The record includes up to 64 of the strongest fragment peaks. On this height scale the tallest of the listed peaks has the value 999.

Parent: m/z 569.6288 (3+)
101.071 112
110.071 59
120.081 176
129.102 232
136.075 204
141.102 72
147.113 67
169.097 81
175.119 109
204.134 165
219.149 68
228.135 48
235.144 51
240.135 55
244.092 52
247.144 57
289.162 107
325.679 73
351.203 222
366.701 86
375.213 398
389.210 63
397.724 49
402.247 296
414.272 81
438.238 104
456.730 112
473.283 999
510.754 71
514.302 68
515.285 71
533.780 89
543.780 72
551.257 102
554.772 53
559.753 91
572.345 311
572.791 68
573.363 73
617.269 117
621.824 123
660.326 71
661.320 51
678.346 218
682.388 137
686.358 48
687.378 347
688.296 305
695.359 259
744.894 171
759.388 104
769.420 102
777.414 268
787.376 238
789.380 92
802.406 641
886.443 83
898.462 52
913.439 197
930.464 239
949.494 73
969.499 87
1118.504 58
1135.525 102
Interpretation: KKEEYVQDDVALNR
Est. probability: 99%
Modified residues: none; Formula: C73H119N21O26; Calculated mass: 1705.8635 Da; Share of listed intensity explained: 50%; Backbone bonds with an ion: 12 of 13; Protein match: DNA gyrase subunit B (gyrB, B2URM5); Protein's organism: Akkermansia muciniphila
Fragment ions:
101.071 112 immonium Q
110.071 59 unknown
120.081 176 unknown
129.102 232 b2²⁺
136.075 204 immonium Y
141.102 72 unknown
147.113 67 unknown
169.097 81 unknown
175.119 109 y1
204.134 165 unknown
219.149 68 unknown
228.135 48 internal-VQ
235.144 51 unknown
240.135 55 unknown
244.092 52 internal-QD
247.144 57 unknown
289.162 107 y2
325.679 73 unknown
351.203 222 unknown
366.701 86 unknown
375.213 398 unknown
389.210 63 b6²⁺
397.724 49 unknown
402.247 296 y3
414.272 81 unknown
438.238 104 unknown
456.730 112 y8-H2O²⁺
473.283 999 y4
510.754 71 b8²⁺
514.302 68 unknown
515.285 71 b4
533.780 89 unknown
543.780 72 unknown
551.257 102 unknown
554.772 53 unknown
559.753 91 b9-NH3²⁺
572.345 311 unknown
572.791 68 unknown
573.363 73 unknown
617.269 117 unknown
621.824 123 unknown
660.326 71 unknown
661.320 51 y11²⁺
678.346 218 b5
682.388 137 unknown
686.358 48 unknown
687.378 347 y6
688.296 305 unknown
695.359 259 unknown
744.894 171 unknown
759.388 104 unknown
769.420 102 unknown
777.414 268 b6
787.376 238 unknown
789.380 92 unknown
802.406 641 y7
886.443 83 unknown
898.462 52 unknown
913.439 197 y8-NH3
930.464 239 y8
949.494 73 unknown
969.499 87 unknown
1118.504 58 b9-NH3
1135.525 102 b9

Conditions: Material from Akkermansia muciniphila ATCC BAA-835 was analysed. Conditions of this sample: strain: MucT (ATCC BAA-835); material: cells; medium: basal medium; treatment: vehicle control; time: 21 h. Protease: trypsin. Instrument used: Orbitrap Exploris 480. Fragmentation used: HCD.